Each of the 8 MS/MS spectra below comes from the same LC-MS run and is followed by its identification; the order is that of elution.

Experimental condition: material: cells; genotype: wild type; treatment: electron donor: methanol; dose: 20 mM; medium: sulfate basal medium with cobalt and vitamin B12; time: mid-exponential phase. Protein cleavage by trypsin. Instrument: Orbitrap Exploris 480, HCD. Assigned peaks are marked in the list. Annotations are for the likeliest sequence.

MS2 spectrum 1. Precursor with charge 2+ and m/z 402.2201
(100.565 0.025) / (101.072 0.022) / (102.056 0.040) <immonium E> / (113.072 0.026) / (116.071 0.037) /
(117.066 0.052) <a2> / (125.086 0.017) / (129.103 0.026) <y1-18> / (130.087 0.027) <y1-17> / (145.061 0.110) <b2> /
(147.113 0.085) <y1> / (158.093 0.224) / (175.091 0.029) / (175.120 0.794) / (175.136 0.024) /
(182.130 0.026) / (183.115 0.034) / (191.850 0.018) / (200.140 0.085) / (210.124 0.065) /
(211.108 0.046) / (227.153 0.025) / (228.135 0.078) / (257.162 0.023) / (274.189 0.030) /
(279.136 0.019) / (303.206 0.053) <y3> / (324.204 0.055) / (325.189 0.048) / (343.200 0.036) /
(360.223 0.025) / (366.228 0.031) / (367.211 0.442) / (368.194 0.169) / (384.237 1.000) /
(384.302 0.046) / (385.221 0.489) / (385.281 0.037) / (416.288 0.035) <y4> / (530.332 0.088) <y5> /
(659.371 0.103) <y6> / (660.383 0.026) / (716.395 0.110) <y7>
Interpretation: SGENLGVK
ID confidence: 90%
Alternative assignments: none found

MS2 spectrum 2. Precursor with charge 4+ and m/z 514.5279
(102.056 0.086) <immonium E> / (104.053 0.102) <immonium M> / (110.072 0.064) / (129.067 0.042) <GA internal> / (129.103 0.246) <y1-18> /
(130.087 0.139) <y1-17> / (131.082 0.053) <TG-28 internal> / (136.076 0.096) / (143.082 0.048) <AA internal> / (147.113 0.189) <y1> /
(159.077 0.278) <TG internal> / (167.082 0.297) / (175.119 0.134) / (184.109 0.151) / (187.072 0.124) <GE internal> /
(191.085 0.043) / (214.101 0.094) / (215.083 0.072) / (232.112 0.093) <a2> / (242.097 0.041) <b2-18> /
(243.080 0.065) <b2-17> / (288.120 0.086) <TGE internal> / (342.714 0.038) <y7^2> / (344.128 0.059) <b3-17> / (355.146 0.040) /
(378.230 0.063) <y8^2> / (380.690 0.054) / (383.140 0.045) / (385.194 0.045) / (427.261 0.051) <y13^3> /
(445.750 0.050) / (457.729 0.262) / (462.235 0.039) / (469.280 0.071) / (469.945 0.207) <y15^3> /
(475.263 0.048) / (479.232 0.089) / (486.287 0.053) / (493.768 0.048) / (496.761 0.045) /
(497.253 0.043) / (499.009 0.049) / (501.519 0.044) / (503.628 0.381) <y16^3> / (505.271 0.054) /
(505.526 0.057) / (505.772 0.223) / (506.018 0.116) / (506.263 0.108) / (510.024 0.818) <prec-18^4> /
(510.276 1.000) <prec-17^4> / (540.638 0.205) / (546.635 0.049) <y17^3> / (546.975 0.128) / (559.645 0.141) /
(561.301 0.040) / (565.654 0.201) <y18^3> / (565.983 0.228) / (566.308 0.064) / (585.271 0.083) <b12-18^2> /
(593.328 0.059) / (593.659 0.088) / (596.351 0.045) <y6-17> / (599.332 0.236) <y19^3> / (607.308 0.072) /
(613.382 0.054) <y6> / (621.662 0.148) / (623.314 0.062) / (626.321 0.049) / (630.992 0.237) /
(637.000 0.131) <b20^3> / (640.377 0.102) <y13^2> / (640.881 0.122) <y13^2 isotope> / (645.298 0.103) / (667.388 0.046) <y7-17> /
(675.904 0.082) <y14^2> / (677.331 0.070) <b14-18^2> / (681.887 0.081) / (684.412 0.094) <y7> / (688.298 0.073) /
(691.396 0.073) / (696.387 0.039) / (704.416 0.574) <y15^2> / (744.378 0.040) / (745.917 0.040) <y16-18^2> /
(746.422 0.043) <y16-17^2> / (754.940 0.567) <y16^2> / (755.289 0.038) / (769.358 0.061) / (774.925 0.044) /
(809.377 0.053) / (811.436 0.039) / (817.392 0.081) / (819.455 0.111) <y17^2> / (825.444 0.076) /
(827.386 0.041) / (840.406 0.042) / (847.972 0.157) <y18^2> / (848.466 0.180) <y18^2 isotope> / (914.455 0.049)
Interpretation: QMTGETGASRPALAAARPAAK
ID confidence: 99%
Alternative assignments: none found

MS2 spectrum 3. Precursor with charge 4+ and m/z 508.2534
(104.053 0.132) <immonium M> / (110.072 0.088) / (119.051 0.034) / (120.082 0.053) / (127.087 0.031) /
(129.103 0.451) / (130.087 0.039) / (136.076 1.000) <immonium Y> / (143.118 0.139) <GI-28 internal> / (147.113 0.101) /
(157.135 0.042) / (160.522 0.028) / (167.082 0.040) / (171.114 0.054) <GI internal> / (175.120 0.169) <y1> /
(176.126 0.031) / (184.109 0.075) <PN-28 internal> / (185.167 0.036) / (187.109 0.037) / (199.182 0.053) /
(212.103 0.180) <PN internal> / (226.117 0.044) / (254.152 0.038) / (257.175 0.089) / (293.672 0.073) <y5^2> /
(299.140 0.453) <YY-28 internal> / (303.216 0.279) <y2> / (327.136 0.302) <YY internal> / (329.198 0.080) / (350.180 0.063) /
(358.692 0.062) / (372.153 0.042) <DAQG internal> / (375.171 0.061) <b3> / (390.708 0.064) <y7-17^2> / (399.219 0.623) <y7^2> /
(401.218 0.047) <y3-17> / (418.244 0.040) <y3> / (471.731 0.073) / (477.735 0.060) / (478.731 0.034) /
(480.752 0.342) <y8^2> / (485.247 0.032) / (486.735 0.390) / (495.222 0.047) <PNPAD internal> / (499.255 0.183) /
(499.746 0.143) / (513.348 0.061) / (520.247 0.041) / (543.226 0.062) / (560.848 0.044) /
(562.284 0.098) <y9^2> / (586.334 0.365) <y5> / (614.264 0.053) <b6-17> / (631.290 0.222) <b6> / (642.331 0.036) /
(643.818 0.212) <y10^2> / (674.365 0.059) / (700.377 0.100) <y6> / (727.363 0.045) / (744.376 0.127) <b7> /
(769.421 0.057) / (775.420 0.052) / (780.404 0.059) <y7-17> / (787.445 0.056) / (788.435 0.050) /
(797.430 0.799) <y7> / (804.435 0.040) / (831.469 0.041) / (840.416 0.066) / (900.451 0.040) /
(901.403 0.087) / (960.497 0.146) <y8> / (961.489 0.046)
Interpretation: MKDAQGIYYYPNPADKR
ID confidence: 99%
Alternative assignments: none found

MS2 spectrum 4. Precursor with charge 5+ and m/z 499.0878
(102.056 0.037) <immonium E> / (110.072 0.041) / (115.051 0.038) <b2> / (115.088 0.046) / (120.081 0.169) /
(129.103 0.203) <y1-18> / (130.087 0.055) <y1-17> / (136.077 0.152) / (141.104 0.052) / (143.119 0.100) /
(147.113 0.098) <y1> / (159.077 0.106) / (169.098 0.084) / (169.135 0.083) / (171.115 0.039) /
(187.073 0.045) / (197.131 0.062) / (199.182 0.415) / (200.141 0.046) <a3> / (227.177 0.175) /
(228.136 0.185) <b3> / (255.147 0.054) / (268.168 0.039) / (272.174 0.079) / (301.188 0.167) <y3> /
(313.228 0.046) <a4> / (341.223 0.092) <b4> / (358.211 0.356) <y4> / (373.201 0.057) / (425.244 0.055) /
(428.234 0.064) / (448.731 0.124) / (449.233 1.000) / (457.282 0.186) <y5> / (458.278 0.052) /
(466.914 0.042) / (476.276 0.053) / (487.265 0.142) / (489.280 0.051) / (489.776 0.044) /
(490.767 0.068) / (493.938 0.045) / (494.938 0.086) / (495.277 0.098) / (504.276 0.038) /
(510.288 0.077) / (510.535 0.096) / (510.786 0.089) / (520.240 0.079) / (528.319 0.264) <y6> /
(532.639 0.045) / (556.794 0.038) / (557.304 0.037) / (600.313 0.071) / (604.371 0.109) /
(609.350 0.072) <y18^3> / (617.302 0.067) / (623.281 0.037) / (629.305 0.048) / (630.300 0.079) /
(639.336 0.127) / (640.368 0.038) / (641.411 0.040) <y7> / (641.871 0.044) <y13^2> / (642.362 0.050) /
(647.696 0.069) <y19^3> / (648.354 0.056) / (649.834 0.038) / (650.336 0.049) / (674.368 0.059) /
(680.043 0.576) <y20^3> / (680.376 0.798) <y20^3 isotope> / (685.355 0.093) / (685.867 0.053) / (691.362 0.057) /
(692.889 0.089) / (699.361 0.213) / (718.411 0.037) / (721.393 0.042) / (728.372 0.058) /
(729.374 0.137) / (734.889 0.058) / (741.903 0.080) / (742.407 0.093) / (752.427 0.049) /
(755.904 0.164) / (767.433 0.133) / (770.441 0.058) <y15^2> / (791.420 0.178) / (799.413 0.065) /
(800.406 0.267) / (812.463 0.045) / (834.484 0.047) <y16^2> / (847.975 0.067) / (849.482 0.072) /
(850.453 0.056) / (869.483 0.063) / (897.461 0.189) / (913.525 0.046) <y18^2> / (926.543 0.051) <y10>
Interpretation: GGIIIPDSAKEKPMKGEVIAVGPGK
ID confidence: 99%
Alternative assignments: none found

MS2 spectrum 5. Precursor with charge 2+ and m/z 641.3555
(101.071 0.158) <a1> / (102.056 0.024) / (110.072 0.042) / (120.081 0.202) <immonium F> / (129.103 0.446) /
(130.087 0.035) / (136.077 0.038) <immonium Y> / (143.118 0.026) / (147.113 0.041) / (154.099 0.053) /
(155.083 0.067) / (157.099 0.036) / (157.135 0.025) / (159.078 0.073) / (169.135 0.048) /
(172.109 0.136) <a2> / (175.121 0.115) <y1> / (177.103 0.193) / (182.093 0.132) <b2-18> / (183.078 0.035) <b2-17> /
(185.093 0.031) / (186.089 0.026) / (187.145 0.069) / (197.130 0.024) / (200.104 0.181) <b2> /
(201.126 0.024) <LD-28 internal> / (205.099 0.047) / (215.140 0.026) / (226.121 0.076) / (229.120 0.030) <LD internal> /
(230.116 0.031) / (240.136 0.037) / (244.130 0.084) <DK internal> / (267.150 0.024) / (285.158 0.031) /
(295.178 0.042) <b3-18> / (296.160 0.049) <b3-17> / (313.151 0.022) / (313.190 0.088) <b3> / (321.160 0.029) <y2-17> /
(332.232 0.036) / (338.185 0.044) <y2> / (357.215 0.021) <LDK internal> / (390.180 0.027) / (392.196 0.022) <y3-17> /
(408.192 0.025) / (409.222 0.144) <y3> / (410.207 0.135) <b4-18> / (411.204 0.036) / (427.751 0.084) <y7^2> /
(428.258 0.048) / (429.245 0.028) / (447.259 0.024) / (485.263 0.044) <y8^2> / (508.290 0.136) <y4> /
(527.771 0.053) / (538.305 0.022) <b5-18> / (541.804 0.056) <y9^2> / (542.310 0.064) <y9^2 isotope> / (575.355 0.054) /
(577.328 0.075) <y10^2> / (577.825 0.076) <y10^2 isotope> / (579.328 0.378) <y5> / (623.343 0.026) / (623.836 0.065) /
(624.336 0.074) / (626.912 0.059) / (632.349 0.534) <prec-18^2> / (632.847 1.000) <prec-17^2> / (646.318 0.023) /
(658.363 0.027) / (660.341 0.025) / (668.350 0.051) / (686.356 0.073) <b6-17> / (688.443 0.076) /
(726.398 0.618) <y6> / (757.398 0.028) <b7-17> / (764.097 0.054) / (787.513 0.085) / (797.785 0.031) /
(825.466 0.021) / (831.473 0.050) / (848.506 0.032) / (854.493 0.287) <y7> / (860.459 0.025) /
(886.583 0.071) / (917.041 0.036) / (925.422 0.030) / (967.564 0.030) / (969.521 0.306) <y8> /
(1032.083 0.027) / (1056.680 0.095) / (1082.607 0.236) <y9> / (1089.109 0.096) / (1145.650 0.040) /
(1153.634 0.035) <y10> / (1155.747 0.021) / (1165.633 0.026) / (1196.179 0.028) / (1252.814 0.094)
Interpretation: QALDKFAVAYR
ID confidence: 99%
Alternative assignments: none found

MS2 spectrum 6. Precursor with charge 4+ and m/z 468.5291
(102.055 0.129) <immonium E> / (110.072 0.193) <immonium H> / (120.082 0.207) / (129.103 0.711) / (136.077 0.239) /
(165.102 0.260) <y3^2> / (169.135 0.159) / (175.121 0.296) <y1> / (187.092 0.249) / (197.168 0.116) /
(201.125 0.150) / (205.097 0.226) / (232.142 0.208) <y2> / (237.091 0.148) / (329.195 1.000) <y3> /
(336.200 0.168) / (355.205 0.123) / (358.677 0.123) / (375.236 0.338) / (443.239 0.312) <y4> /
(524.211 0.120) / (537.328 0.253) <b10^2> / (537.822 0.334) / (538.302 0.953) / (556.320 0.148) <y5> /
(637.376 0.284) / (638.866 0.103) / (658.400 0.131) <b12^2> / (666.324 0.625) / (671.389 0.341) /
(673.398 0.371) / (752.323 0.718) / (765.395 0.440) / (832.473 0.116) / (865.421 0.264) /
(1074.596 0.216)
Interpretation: KIPVGTLLHNIELNPGR
ID confidence: 90%
Alternative assignments: none found
Apparently also in the isolation window: HVGLSGDVVYTVR/3 at m/z 467.92, with y3 (375.236), y4 (538.302), y5 (637.376), b7 (666.324), b8 (765.395)

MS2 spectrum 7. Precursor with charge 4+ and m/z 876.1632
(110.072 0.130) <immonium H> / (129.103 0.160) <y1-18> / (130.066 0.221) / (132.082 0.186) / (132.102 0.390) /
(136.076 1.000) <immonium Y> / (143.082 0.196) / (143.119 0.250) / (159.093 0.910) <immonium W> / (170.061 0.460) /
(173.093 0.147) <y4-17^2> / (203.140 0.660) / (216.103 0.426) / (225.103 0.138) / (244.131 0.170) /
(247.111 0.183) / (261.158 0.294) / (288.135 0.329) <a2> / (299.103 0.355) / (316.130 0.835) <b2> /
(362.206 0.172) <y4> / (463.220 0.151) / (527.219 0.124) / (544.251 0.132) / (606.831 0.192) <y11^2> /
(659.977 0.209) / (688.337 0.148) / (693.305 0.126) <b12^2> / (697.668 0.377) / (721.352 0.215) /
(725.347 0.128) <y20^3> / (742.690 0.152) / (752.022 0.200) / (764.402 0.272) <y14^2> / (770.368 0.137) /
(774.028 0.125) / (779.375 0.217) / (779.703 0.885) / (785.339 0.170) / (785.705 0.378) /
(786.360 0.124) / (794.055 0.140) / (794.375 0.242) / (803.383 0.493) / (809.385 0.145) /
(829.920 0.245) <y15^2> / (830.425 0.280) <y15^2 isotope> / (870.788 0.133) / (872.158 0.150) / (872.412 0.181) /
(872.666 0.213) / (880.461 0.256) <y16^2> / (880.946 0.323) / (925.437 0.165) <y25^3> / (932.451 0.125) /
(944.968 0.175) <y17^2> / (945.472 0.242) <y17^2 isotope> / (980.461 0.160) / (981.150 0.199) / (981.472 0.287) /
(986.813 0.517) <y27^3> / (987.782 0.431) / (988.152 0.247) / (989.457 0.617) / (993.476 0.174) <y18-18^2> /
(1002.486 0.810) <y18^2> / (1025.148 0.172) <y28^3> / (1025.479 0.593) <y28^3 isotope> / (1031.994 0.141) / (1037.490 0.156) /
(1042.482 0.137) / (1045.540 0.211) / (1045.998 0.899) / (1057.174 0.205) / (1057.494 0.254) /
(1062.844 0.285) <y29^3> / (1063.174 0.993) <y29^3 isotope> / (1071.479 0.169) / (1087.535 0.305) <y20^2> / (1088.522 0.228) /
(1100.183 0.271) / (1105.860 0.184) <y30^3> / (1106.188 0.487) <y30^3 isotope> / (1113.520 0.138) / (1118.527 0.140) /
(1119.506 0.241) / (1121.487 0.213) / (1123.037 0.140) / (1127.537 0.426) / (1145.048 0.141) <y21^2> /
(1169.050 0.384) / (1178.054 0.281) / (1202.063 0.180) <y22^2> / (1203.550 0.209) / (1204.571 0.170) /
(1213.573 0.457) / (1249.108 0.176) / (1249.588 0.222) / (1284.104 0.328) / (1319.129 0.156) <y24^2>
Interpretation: WEIDPSHAYNDGIDETMSIDHTKHSLFGASK
ID confidence: 99%
Alternative assignments: none found

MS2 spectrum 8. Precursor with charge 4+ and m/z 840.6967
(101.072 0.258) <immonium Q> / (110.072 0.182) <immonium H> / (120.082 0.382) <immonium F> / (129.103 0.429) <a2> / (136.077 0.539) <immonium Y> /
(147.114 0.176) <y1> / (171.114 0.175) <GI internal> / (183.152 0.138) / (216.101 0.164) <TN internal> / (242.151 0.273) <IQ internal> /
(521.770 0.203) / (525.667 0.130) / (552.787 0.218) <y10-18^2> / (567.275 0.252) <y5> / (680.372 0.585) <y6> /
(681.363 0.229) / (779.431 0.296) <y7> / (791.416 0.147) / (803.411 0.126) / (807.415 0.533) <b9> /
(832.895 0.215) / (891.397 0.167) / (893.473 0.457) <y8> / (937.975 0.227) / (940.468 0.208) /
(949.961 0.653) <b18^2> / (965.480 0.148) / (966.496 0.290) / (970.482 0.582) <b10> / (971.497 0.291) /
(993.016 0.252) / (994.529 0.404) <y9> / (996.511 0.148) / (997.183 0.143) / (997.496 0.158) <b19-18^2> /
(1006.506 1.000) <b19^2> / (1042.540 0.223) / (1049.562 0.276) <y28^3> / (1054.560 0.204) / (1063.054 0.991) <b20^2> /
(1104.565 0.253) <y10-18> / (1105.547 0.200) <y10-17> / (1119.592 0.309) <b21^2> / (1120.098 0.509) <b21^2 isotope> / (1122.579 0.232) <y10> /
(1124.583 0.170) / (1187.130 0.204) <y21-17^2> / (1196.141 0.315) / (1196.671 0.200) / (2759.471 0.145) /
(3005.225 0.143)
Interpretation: VGGIHANSAYPADFIRDNLLIQTNVIDAAYK
ID confidence: 90%
Alternative assignments: none found